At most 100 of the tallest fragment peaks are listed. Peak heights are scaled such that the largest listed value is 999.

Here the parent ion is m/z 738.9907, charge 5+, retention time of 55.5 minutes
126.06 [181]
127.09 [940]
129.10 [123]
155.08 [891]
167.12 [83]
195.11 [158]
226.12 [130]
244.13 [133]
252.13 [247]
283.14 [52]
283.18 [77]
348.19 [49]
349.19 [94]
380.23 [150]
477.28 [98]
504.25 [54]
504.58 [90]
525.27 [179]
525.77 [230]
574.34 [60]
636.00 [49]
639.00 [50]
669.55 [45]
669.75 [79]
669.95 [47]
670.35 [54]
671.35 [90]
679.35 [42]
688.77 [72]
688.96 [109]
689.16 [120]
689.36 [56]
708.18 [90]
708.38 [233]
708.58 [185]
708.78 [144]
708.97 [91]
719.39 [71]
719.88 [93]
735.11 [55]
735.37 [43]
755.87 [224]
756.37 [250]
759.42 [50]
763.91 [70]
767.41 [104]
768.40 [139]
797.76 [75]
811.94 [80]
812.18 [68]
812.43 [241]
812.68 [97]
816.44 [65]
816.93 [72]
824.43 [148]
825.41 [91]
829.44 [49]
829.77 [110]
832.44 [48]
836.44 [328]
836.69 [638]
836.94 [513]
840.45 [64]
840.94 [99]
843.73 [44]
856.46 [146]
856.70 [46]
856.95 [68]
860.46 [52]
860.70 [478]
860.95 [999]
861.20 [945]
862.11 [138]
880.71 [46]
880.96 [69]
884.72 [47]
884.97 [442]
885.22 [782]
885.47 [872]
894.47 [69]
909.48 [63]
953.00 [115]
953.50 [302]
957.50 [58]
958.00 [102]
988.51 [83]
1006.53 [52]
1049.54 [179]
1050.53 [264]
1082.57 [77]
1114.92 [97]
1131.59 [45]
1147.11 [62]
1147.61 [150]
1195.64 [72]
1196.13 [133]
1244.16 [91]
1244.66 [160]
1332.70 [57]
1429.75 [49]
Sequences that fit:
1. GPPPPPGKPQGPPPQGGNKPQGPPPPGKPQ[+0.9840]GPPPQGGSK (prob. 0.85)
2. GPPPPPGKPQGPPPQGGNKPQ[+0.9840]GPPPPGKPQGPPPQGGSK (prob. 0.05)
Positional isomers that this scan does not fully resolve.
PTMs: deamidation on Q30; Bonds covered: 21 of 38; Source protein: Basic salivary proline-rich protein 2 (PRB2, P02812); Species: Homo sapiens
Matched peaks for the first candidate: a2 = 127.09 | b2 = 155.08 | b19-NH3^2 iso1 = 885.47 | b19-NH3^2 = 884.97 | y20^2 = 953.50 | y11 = 1050.53 | b3 = 252.13 | y17^2 = 812.43 | y37^5 iso1 = 708.38 | y11^2 = 525.77 | y37^5 iso2 = 708.58 | y26^2 iso1 = 1244.66 | internal PPGK = 380.23 | y9 = 824.43 | y37^5 iso3 = 708.78 | y27^3 = 862.11 | y1-H2O = 129.10 | y36^5 iso2 = 689.16 | y26^3 = 829.77 | y36^5 iso1 = 688.96 | y8 = 767.41 | y18^2 = 840.94 | internal PPPGK = 477.28 | y35^3 = 1114.92 | b4 = 349.19 | y26^2 = 1244.16 | y37^5 = 708.18 | y31^3 = 988.51 | y34^3 = 1082.57 | internal PGK = 283.18 | y36^5 = 688.77 | y16^2 = 763.91 | y28^3 = 894.47 | internal PPPPGK = 574.34 | y14 = 1332.70 | y36^5 iso3 = 689.36 | y7 = 670.35 | internal PQG = 283.14 | b18^2 = 829.44 | b15 = 1429.75 | y4 = 348.19 | y20^3 = 636.00 | y18-NH3^2 = 832.44 | b24^2 = 1131.59

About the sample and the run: The sample analysed here came from Homo sapiens. The data were collected using HCD fragmentation.